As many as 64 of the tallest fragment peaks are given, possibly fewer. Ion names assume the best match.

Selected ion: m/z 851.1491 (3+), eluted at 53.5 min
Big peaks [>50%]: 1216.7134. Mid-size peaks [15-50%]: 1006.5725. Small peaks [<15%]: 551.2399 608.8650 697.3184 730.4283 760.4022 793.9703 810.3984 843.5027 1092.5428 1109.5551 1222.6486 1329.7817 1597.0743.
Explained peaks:
ion	m/z
y6	730.4283
y7	843.5027
y8	1006.5725
y10	1216.7134
y10^2	608.8650
y11	1329.7817
b6	697.3184
b7	810.3984
b10	1109.5551
b11	1222.6486
b5-18	551.2399
b10-17	1092.5428
Rank 1: EQDPVQILDALLPLYLNSQILR 90%
Mods: none; Formula: C116H191N29O35; Theoretical neutral mass: 2550.4057 Da; Mass error: +7.7 ppm; Intensity explained: 94%; Backbone bonds with an ion: 8 of 21; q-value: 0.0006; Observed mass: 2550.425 Da; Specificity: one end was not made by the enzyme

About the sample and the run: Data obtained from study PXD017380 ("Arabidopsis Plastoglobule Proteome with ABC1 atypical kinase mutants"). The sample originates from Arabidopsis thaliana. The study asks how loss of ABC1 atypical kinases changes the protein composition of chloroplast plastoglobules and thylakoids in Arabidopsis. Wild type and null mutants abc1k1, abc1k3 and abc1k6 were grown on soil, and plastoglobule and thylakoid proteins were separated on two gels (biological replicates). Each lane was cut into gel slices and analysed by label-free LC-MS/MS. Sample details: strain: Col-0; time: 2.5 weeks growth; medium: soil, 16 hour photoperiod. Proteolysis: trypsin. Spectra from Q Exactive.